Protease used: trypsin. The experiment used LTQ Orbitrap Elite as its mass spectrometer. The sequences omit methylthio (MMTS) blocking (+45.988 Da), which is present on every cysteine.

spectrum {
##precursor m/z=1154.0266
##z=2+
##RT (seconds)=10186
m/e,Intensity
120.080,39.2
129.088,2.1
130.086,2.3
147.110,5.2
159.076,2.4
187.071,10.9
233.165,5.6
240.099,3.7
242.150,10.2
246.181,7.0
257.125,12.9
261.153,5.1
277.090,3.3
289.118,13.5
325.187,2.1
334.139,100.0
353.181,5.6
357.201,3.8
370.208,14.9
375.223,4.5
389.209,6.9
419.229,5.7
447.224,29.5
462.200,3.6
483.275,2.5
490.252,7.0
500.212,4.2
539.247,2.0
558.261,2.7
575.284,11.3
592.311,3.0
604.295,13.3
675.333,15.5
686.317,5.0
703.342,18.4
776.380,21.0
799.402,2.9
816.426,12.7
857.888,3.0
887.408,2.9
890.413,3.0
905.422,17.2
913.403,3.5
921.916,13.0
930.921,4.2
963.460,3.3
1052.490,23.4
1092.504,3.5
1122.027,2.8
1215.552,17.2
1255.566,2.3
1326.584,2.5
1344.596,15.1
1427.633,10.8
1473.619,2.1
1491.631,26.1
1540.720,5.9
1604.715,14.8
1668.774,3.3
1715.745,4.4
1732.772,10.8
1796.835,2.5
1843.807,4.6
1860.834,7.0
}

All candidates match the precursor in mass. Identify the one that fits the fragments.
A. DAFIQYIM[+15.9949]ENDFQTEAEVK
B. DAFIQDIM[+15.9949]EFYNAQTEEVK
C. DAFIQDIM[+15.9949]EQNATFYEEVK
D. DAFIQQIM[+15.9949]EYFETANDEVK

Option D.

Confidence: 99%
Matched peaks: 120.080 -> F immonium | 130.086 -> y1-17 | 159.076 -> a2 | 187.071 -> b2 | 242.150 -> int IQ | 246.181 -> y2 | 257.125 -> int QQ | 334.139 -> b3 | 370.208 -> int IQQ | 375.223 -> y3 | 419.229 -> a4 | 447.224 -> b4 | 490.252 -> y4 | 558.261 -> b5-17 | 575.284 -> b5 | 604.295 -> y5 | 675.333 -> y6 | 686.317 -> b6-17 | 703.342 -> b6 | 776.380 -> y7 | 799.402 -> b7-17 | 816.426 -> b7 | 857.888 -> y14-18^2 | 887.408 -> y8-18 | 905.422 -> y8 | 921.916 -> y15-18^2 | 930.921 -> y15^2 | 963.460 -> b8 | 1052.490 -> y9 | 1092.504 -> b9 | 1122.027 -> p-64^2 | 1215.552 -> y10 | 1255.566 -> b10 | 1326.584 -> y11-18 | 1344.596 -> y11 | 1427.633 -> y12-64 | 1473.619 -> y12-18 | 1491.631 -> y12 | 1540.720 -> y13-64 | 1604.715 -> y13 | 1668.774 -> y14-64 | 1715.745 -> y14-17 | 1732.772 -> y14 | 1796.835 -> y15-64 | 1843.807 -> y15-17 | 1860.834 -> y15